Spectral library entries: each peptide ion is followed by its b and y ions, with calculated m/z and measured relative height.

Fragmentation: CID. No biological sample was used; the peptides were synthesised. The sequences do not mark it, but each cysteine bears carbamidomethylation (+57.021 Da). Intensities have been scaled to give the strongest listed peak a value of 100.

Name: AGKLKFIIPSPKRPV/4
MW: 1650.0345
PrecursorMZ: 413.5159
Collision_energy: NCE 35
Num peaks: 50
118.086 1 y1+
129.066 9 b2+
129.084 9 b3++
166.785 1 b5+++
167.117 1 y4+++
186.124 3 y3++
199.467 4 y5+++
215.139 2 y2+
228.478 1 y6+++
249.674 10 b5++
250.171 5 y4++
257.161 5 b3+
291.197 1 b8+++
298.524 12 y8+++
298.698 12 y5++
323.208 27 b6++
323.548 27 b9+++
336.218 2 y9+++
342.214 6 y6++
352.559 8 b10+++
370.245 27 b4+
371.240 11 y3+
379.750 45 b7++
385.241 59 y10+++
390.740 38 y7++
427.608 15 b12+++
436.292 11 b8++
447.282 100 y8++
465.634 13 y12+++
479.642 1 b13+++
484.818 4 b9++
498.340 34 b5+
499.335 17 y4+
503.824 68 y9++
508.333 23 y13+++
511.992 6 b14+++
527.340 57 y14+++
577.358 31 y10++
596.388 13 y5+
641.406 4 y11++
645.408 3 b6+
683.420 3 y6+
697.948 5 y12++
758.492 2 b7+
767.485 1 b14++
780.473 13 y7+
871.576 2 b8+
893.557 1 y8+
968.629 1 b9+
1006.641 1 y9+

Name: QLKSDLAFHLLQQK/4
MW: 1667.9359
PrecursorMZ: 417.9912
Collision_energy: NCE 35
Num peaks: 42
147.113 5 y1+
202.119 1 y3++
229.142 2 b4++
242.150 3 b2+
256.157 1 y6+++
275.171 4 y2+
286.656 3 b5++
305.180 1 y7+++
315.203 25 y5++
328.859 17 y8+++
343.198 5 b6++
347.522 10 b9+++
366.554 13 y9+++
370.245 19 b3+
378.716 1 b7++
383.732 15 y6++
385.217 17 b10+++
403.230 18 y3+
404.896 22 y10+++
422.912 2 b11+++
452.250 1 b8++
457.266 61 y7++
457.277 61 b4+
465.598 5 b12+++
476.605 13 y12+++
492.785 100 y8++
508.284 10 b13+++
516.314 50 y4+
520.780 8 b9++
549.327 40 y9++
572.304 2 b5+
577.322 6 b10++
606.840 3 y10++
629.398 22 y5+
650.356 6 y11++
685.388 1 b6+
697.893 2 b12++
761.922 1 b13++
766.457 2 y6+
903.493 1 b8+
913.525 1 y7+
984.562 1 y8+

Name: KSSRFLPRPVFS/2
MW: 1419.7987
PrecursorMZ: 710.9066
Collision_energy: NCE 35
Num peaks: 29
216.134 1 b2+
253.118 2 y2+
303.166 1 b3+
352.187 1 y3+
360.214 1 b6++
408.242 1 y7++
408.740 1 b7++
449.239 4 y4+
459.267 6 b4+
486.791 18 b8++
535.317 1 b9++
559.827 4 y9++
584.851 7 b10++
603.343 9 y10++
605.341 2 y5+
606.336 4 b5+
646.859 9 y11++
658.385 47 b11++
702.393 100 y6+
719.420 5 b6+
815.477 9 y7+
816.473 4 b7+
962.546 19 y8+
972.574 6 b8+
1069.626 1 b9+
1118.647 1 y9+
1168.695 1 b10+
1205.679 1 y10+
1292.711 1 y11+

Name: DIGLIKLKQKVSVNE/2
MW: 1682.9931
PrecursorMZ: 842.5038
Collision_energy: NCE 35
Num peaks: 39
262.103 6 y2+
286.140 18 b3+
361.172 2 y3+
377.247 1 b7++
399.224 24 b4+
402.217 1 y7++
441.295 1 b8++
448.204 6 y4+
466.264 2 y8++
505.324 2 b9++
512.308 16 b5+
547.272 5 y5+
569.371 7 b10++
586.854 6 y10++
618.906 16 b11++
640.403 5 b6+
643.396 8 y11++
662.422 12 b12++
675.367 18 y6+
699.938 2 y12++
711.956 100 b13++
728.448 16 y13++
753.487 32 b7+
768.977 77 b14++
784.990 72 y14++
803.426 18 y7+
881.582 14 b8+
931.521 31 y8+
1009.640 14 b9+
1044.605 29 y9+
1137.735 19 b10+
1172.700 32 y10+
1236.804 37 b11+
1285.784 12 y11+
1323.836 6 b12+
1398.868 1 y12+
1422.904 5 b13+
1455.889 1 y13+
1536.947 1 b14+

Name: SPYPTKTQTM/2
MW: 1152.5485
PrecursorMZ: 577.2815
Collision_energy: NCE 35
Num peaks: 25
185.092 4 b2+
251.106 8 y2+
304.657 1 y5++
337.679 1 b6++
348.155 31 b3+
355.181 1 y6++
379.165 1 y3+
388.203 1 b7++
403.707 12 y7++
445.208 2 b4+
452.232 1 b8++
480.212 3 y4+
485.239 100 y8++
502.756 10 b9++
533.766 6 y9++
546.256 5 b5+
608.307 3 y5+
674.351 3 b6+
709.355 9 y6+
775.398 2 b7+
806.408 93 y7+
903.457 14 b8+
969.471 12 y8+
1004.505 6 b9+
1066.524 1 y9+

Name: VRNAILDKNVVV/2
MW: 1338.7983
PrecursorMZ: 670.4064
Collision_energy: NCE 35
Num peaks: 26
217.155 1 y2+
256.177 3 b2+
316.223 1 y3+
334.216 1 b6++
370.220 3 b3+
391.730 1 b7++
430.266 1 y4+
441.257 28 b4+
450.282 1 y8++
455.777 6 b8++
512.799 28 b9++
554.341 100 b5+
558.361 17 y5+
562.333 94 b10++
611.867 100 b11++
620.872 16 y11++
667.425 1 b6+
673.388 1 y6+
782.452 72 b7+
786.472 5 y7+
899.556 1 y8+
910.547 24 b8+
970.593 1 y9+
1024.590 6 b9+
1084.636 2 y10+
1123.658 6 b10+

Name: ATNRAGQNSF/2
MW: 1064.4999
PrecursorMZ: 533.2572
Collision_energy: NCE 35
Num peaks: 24
166.086 6 y1+
173.092 3 b2+
253.118 20 y2+
286.151 1 b6++
287.135 1 b3+
350.180 9 b7++
367.161 16 y3+
390.193 2 y7++
407.202 7 b8++
443.236 35 b4+
447.215 6 y8++
450.718 100 b9++
495.220 7 y4+
497.739 5 y9++
514.273 26 b5+
552.241 9 y5+
571.295 13 b6+
623.278 18 y6+
699.353 44 b7+
779.379 4 y7+
813.396 31 b8+
893.422 12 y8+
900.428 13 b9+
994.470 1 y9+